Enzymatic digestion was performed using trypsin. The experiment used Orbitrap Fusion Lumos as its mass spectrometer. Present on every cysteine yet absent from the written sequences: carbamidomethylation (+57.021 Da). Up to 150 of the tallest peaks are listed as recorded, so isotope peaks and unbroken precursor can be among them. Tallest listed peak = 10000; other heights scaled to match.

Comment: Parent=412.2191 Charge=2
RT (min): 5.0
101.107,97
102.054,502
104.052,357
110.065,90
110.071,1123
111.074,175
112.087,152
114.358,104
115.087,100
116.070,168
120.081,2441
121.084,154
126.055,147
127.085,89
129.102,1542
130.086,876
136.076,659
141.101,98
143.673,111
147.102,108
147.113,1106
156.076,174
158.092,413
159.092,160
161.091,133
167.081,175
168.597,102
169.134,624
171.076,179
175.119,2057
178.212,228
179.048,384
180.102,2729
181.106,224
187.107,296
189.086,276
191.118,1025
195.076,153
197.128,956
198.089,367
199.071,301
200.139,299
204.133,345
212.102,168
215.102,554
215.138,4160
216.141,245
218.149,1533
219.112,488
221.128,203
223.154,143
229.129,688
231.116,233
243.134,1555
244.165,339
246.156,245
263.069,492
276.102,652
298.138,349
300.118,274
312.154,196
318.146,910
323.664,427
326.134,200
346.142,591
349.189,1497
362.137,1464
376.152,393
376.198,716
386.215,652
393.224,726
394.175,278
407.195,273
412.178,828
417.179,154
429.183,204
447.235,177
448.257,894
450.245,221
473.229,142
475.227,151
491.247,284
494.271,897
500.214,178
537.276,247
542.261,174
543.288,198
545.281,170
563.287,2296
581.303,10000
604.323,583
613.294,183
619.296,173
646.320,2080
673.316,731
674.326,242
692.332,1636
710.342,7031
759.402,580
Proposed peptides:
1. IESTFAR: high
Mods: none; Elemental formula: C36H58N10O12; Precursor mass error: +0.1 ppm; Share of listed intensity explained: 50%; Bonds covered: 6 of 6; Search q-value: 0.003; Neutral mass: 822.424 Da
Assigned peaks: 581.303 is y5, 710.342 is y6, 215.138 is a2, 120.081 is immonium F, 175.119 is y1, 692.332 is y6-H2O, 243.134 is b2, 191.118 is internal FA-CO, 494.271 is y4, 393.224 is y3, 376.198 is y3-NH3, 229.129 is y2-NH3, 102.054 is immonium E, 219.112 is internal FA, 158.092 is y1-NH3, 189.086 is internal ST, 407.195 is internal STFA, 216.141 is a2 M+1, 246.156 is y2, 312.154 is b3-H2O, 171.076 is internal ST-H2O, 121.084 is immonium F M+1, 112.087 is immonium R-NH3, 161.091 is internal ST-CO
Probable second peptide in the scan: LM[+15.9949]DVMAK, charge 2, m/z 412.21; its peaks: 147.113 is y1, 218.149 is y2, 349.189 is y3, 376.152 is b3, 448.257 is y4, 563.287 is y5